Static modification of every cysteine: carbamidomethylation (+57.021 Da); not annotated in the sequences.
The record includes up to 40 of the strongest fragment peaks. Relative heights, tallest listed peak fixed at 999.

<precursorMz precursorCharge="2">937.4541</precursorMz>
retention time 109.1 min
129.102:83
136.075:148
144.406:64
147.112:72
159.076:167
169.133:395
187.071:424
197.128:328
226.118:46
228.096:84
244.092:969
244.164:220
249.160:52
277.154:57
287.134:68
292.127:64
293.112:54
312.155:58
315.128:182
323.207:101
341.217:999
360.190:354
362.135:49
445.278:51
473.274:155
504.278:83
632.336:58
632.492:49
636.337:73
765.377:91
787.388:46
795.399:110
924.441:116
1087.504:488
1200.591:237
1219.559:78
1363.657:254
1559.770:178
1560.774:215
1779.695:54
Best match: DAGAPVYLYEYQYPPK
Confidence in the match: secure
Close rivals: none
Modified residues: none; Precursor error: +0.1 ppm; Matched intensity: 93%; Bond coverage: 13 of 15; Observed mass: 1872.894 Da; Order not fixed by the main ion series: D1-A2, P5-V6
Marked peaks: y1-H2O 129.102 | Y immonium 136.075 | y1 147.112 | a2 159.076 | int PV-CO 169.133 | b2 187.071 | int PV 197.128 | int GAP 226.118 | b3 244.092 | y2 244.164 | int YL-CO 249.160 | int YL 277.154 | a4 287.134 | int YQ 292.127 | int YE 293.112 | b4 315.128 | y3-H2O 323.207 | y3 341.217 | int PVY 360.190 | int PVYL 473.274 | y4 504.278 | y5 632.336 | int PVYLY 636.337 | int PVYLYE 765.377 | b8 787.388 | y6 795.399 | y7 924.441 | y8 1087.504 | y9 1200.591 | y10 1363.657 | y12 1559.770 | y12 iso1 1560.774

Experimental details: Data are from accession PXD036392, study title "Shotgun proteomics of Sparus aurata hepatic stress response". Source organism: Sparus aurata. Conditions of this sample: material: liver; trial: overcrowding; time: 54 days. Enzyme: trypsin. Mass spectrometer used: Q Exactive.